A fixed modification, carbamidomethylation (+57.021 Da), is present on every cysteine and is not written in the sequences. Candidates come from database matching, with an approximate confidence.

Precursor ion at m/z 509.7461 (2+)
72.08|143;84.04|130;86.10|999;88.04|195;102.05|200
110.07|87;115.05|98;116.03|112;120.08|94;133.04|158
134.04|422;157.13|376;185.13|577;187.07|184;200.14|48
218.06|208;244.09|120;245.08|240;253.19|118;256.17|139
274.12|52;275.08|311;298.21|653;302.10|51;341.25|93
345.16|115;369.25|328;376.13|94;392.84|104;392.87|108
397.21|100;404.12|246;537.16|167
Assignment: ALLAICGGED
Confidence in the match: 98%
PTMs: only the fixed ones
Chemical formula: C42H71N11O16S
Monoisotopic mass: 1017.4801 Da
Mass error: -2.4 ppm
Matched intensity: 85%
Bond coverage: 5 of 9
Measured neutral mass: 1017.478 Da
Explained peaks: 134.04 = y1, 537.16 = y5, 185.13 = b2, 298.21 = b3, 369.25 = b4, 116.03 = y1-H2O, 245.08 = y2-H2O, 302.10 = y3-H2O, 157.13 = a2, 341.25 = a4, 115.05 = int(GG), 187.07 = int(GE), 218.06 = int(CG), 244.09 = int(GGE), 274.12 = int(IC), 275.08 = int(CGG), 345.16 = int(AIC), 404.12 = int(CGGE), 84.04 = Imm-E-H2O, 86.10 = Imm-L/I, 88.04 = Imm-D, 102.05 = Imm-E, 133.04 = Imm-C(cam)

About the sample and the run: Species: Bos taurus. The proteins had been digested by trypsin. Spectra were acquired on Q Exactive.